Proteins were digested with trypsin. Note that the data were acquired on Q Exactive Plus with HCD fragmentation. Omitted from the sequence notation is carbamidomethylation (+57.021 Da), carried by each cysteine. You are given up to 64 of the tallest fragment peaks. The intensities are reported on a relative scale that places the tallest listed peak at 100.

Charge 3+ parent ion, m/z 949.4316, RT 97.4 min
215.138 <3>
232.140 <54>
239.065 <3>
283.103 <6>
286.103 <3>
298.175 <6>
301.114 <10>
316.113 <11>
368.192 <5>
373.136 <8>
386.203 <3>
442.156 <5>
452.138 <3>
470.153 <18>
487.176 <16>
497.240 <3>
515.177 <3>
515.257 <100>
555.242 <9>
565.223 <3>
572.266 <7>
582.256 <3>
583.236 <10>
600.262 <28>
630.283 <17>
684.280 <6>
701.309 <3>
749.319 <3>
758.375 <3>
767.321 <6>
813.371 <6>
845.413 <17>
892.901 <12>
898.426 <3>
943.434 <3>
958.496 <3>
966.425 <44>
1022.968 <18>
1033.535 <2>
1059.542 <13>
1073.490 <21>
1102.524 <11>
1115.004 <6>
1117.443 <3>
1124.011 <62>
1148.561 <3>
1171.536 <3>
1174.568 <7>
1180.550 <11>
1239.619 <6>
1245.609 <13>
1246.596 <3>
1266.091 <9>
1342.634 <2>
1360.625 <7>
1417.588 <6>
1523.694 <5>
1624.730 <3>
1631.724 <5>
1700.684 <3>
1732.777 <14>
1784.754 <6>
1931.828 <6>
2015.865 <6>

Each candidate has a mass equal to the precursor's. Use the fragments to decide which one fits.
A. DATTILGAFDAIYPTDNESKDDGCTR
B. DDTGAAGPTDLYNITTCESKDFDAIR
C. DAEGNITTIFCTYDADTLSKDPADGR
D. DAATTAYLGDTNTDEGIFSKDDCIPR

Candidate C. In terms of matched b and y ions, the counts are 0 for A, 0 for B, 26 for C and 0 for D.

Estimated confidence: 99%
Ion assignments:
  515.257 y5
  1124.011 y20 2+
  232.140 y2
  966.425 y17 2+
  600.262 b6
  1073.490 y19 2+
  470.153 b5-NH3
  1022.968 y18 2+
  845.413 y8
  630.283 y6
  487.176 b5
  1059.542 y10
  1245.609 y12
  892.901 y16 2+
  316.113 b3
  1180.550 y21 2+
  583.236 b6-NH3
  301.114 internal-EGN
  1266.091 y23 2+
  373.136 b4
  1174.568 y11
  1360.625 y13
  572.266 a6
  283.103 internal-EGN-H2O
  1115.004 y20-H2O 2+
  684.280 b7-NH3
  1931.828 y17
  1784.754 y16
  1523.694 y14
  497.240 y5-H2O
  958.496 y9
  582.256 b6-H2O
  215.138 internal-IT
  898.426 b9-NH3
  758.375 y7
  701.309 b7
  1624.730 y15
  943.434 p-H2O 3+
  386.203 internal-GNIT
  1171.536 y21-H2O 2+
  1342.634 y13-H2O